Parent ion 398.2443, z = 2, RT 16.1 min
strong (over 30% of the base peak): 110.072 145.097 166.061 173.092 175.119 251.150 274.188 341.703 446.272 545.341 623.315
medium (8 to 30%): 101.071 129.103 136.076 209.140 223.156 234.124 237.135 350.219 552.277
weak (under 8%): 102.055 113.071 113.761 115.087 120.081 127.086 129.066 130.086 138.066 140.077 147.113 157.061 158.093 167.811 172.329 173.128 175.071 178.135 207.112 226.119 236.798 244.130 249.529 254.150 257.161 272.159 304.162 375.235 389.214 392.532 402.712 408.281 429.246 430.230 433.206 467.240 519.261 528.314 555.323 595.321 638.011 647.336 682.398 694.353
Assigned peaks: 175.119 y1 | 274.188 y2 | 375.235 y3 | 446.272 y4 | 545.341 y5 | 682.398 y6 | 341.703 y6 2+ | 251.150 b2 | 350.219 b3 | 158.093 y1-NH3 | 257.161 y2-NH3 | 429.246 y4-NH3 | 528.314 y5-NH3 | 223.156 a2 | 209.140 int. HV-CO | 237.135 int. HV | 254.150 int. VAT-H2O | 272.159 int. VAT | 110.072 imm H
Proposed peptides:
1. IHVATVR (near certain, 99%)
Mods: none
Mass error: -2.8 ppm
Explained intensity: 55%
Backbone bonds with an ion: 6 of 6
Protein match: Long-chain-fatty-acid--AMP ligase FadD26 (fadD26, P9WQ43)
Looks chimeric with: TAAYDVR, charge 2, m/z 398.20; its peaks: 173.092 b2 | 244.130 b3 | 389.214 y3 | 552.277 y4 | 623.315 y5 | 694.353 y6

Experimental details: Species listed for the study: Homo sapiens and Mycobacterium tuberculosis H37Rv. Experimental condition: material: exhaled breath condensate; extract: total protein, trypsin digest. Protease used: trypsin. Run on Q Exactive HF-X.